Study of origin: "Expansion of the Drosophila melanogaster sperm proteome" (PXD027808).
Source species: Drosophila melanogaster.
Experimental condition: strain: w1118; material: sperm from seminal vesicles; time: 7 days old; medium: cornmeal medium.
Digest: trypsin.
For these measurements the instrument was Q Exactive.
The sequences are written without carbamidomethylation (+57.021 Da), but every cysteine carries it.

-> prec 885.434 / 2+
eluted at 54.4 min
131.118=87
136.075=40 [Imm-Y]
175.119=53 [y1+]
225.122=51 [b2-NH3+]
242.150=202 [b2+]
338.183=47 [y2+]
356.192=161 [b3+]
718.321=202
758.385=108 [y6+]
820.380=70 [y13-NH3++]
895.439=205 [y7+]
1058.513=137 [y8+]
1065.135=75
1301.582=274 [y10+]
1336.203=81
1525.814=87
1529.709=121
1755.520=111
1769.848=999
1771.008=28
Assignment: IQNINEYHSYAVYR
Estimated confidence: firm, 99%
Close rivals: none
Elemental formula: C80H116N22O24; Calculated mass: 1768.8533 Da; Intensity explained: 43%; Bond coverage: 8 of 13; Order not fixed by the main ion series: I1-Q2, N5-E6, S9-V12